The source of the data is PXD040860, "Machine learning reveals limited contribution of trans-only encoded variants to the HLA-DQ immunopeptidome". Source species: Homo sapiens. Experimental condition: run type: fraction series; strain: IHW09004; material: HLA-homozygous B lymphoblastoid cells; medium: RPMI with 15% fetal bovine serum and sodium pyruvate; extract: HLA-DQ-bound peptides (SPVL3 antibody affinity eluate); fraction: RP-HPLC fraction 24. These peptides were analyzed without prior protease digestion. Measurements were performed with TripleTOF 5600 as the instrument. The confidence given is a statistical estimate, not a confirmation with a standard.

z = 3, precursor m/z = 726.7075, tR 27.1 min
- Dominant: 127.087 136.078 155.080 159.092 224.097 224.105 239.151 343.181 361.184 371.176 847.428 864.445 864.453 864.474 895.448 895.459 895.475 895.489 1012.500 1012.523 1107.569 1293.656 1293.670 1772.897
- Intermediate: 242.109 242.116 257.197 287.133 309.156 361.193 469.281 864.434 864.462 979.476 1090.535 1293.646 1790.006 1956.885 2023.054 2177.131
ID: GPSFPTQGIWKDVRIEAYN, very likely
Formula: C100H148N26O29
Calculated monoisotopic mass: 2177.0906 Da
Precursor mass error: +4.6 ppm
Source protein: Beta-mannosidase (MANBA, O00462)
Taxon: Homo sapiens
Neutral mass: 2177.101 Da
Order not fixed by the main ion series: G1-P2, P5-I9, V13-N19
Matched peaks: 864.453 -> y7+, 979.476 -> y8+, 1107.569 -> y9+, 1293.656 -> y10+, 895.459 -> y15++, 1012.523 -> y17++, 155.080 -> b2+, 242.116 -> b3+, 847.428 -> y7-NH3+, 1090.535 -> y9-NH3+, 1772.897 -> y15-NH3+, 224.105 -> b3-H2O+, 371.176 -> b4-H2O+, 127.087 -> a2+, 287.133 -> internal-TQG, 136.078 -> Y immonium, 159.092 -> W immonium